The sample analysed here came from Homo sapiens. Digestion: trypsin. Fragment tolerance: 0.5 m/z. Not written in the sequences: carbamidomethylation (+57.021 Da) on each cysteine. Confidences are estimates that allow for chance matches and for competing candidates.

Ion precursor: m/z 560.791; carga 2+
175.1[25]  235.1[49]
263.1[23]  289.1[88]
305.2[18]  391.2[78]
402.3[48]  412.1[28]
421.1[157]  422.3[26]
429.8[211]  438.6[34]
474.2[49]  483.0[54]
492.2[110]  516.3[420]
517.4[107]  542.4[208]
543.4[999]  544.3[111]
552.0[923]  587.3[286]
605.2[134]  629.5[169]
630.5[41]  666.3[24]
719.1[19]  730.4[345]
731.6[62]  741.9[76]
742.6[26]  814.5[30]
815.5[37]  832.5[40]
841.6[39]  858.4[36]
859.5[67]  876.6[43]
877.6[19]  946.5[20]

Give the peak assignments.
552.0 is precursor-H2O^2+; 516.3 is y4; 730.4 is y6; 587.3 is b5-H2O; 429.8 is y7^2+; 629.5 is y5; 605.2 is b5; 492.2 is b4; 517.4 is y4 M+1; 289.1 is y2; 391.2 is b3; 731.6 is y6 M+1; 474.2 is b4-H2O; 235.1 is a2; 402.3 is y3; 630.5 is y5 M+1; 832.5 is b7; 815.5 is b7-NH3; 858.4 is y7; 814.5 is b7-H2O; 175.1 is y1; 263.1 is b2; 946.5 is b8

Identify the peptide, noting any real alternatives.
DFQTINLNR (99%)

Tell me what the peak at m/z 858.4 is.
m/z 858.4: y7, the last 7 residues (QTINLNR), charge 1+.

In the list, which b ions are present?
b2, b3, b4, b5, b7 and b8.